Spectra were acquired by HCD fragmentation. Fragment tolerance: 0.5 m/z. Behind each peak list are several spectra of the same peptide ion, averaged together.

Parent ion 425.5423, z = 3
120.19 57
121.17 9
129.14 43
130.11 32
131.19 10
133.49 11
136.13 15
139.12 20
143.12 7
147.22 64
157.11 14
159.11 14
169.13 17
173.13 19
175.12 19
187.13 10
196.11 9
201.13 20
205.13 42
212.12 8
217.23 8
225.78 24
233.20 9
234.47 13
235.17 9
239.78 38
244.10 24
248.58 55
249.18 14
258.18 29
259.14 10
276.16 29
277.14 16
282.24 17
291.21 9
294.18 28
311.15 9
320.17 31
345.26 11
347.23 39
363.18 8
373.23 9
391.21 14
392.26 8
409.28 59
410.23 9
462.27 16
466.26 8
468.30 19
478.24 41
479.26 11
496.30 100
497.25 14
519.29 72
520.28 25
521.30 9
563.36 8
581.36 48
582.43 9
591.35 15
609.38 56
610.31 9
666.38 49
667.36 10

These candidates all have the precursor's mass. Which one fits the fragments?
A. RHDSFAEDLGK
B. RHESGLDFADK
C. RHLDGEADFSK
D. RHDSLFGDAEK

D, RHDSLFGDAEK. Ion matches (b and y): 8 for A, 4 for B, 6 for C and 12 for D.

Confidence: 0.99
Annotated peaks: 120.19 imm(F); 129.14 a(1) or y(1)-H2O; 147.22 y(1); 205.13 b(3)^2+; 258.18 y(2)-H2O; 276.16 y(2); 294.18 b(2); 347.23 y(3); 391.21 b(3)-H2O; 409.28 b(3); 410.23 b(3) 13C; 462.27 y(4); 468.30 a(4); 478.24 b(4)-H2O; 496.30 b(4); 497.25 b(4) 13C; 519.29 y(5); 520.28 y(5) 13C; 591.35 b(5)-H2O; 609.38 b(5); 610.31 b(5) 13C; 666.38 y(6); 667.36 y(6) 13C